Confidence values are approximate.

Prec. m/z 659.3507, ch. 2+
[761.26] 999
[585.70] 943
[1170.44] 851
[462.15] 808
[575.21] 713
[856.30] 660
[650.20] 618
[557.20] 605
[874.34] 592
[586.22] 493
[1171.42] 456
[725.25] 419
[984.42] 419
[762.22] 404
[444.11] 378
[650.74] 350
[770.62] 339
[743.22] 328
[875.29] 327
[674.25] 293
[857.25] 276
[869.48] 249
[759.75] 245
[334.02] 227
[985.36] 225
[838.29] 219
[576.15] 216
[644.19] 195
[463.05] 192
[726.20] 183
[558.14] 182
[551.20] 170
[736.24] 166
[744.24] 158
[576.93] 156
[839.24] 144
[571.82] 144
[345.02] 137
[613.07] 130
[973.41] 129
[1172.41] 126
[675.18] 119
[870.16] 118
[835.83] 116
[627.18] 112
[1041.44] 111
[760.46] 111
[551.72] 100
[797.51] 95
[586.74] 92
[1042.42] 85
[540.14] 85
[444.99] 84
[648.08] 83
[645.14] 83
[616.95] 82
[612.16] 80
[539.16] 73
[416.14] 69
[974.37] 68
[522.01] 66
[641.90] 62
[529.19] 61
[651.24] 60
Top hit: TDQVLSVLKGEE
ID confidence: 0.99
Modifications: none; Calculated monoisotopic mass: 1316.6824 Da; Intensity explained: 76%; Cleavages seen: 10 of 11; Protein: Apolipoprotein C-II (APOC2, P02655); Taxon: Homo sapiens; Observed mass: 1316.687 Da; Specificity: one end was not made by the enzyme
Assignments: 334.02 [y3]; 462.15 [y4]; 575.21 [y5]; 674.25 [y6]; 761.26 [y7]; 874.34 [y8]; 973.41 [y9]; 551.20 [y10^2]; 345.02 [b3]; 444.11 [b4]; 557.20 [b5]; 644.19 [b6]; 743.22 [b7]; 856.30 [b8]; 984.42 [b9]; 1041.44 [b10]; 1170.44 [b11]; 585.70 [b11^2]; 539.16 [b5-H2O]; 540.14 [b5-NH3]; 627.18 [b6-NH3]; 725.25 [b7-H2O]; 838.29 [b8-H2O]; 416.14 [a4]; 529.19 [a5]; 650.20 [p-H2O^2]; 444.99 [b4 M+1]; 463.05 [y4 M+1]; 576.15 [y5 M+1]; 645.14 [b6 M+1]; 675.18 [y6 M+1]; 762.22 [y7 M+1]; 839.24 [b8-H2O M+1]; 857.25 [b8 M+1]; 875.29 [y8 M+1]; 974.37 [y9 M+1]; 985.36 [b9 M+1]; 1042.42 [b10 M+1]; 1171.42 [b11 M+1]

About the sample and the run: Biological source: Homo sapiens. Cleaved with trypsin. Acquisition was done on LTQ Orbitrap Velos. The fragment scans are low resolution (about ±0.5 m/z).